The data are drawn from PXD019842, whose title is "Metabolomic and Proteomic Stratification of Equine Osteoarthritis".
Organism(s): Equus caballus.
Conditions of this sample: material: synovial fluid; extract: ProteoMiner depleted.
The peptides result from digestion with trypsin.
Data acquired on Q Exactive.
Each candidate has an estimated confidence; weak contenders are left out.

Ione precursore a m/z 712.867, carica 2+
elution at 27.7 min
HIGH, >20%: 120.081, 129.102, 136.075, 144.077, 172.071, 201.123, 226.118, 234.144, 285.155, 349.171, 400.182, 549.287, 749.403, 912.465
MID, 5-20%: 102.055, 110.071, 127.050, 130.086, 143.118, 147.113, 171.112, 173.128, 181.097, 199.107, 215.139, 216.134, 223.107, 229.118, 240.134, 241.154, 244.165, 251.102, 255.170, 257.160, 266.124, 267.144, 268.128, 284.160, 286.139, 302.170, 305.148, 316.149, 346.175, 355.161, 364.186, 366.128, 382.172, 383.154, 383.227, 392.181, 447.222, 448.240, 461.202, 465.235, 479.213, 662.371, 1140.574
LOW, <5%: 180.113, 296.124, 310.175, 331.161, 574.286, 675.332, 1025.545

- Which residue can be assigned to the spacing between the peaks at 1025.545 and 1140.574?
  Difference 115.029, in line with aspartate (D) (residue mass 115.027).

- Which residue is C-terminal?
  Lysine [K].

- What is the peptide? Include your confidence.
  NGIDIYSLTVDSK
P(correct): 99%

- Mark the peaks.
  129.10 -> y1-H2O; 130.09 -> y1-NH3; 136.08 -> Imm-Y; 143.12 -> internal GI-CO; 144.08 -> a2; 147.11 -> y1; 171.11 -> internal GI; 172.07 -> b2; 173.13 -> internal SL-CO; 201.12 -> internal SL; 215.14 -> internal LT; 216.13 -> y2-H2O; 223.11 -> internal YS-CO; 229.12 -> internal ID; 234.14 -> y2; 251.10 -> internal YS; 257.16 -> a3; 267.14 -> b3-H2O; 268.13 -> b3-NH3; 284.16 -> internal SLT-H2O; 285.16 -> b3; 286.14 -> internal GID; 302.17 -> internal SLT; 316.15 -> internal TVD; 331.16 -> y3-H2O; 346.18 -> internal IYS-H2O; 349.17 -> y3; 364.19 -> internal IYS; 382.17 -> b4-H2O; 383.15 -> b4-NH3; 392.18 -> internal DIY; 400.18 -> b4; 448.24 -> y4; 465.24 -> internal YSLT; 479.21 -> internal DIYS; 549.29 -> y5; 662.37 -> y6; 749.40 -> y7; 912.47 -> y8; 1025.55 -> y9; 1140.57 -> y10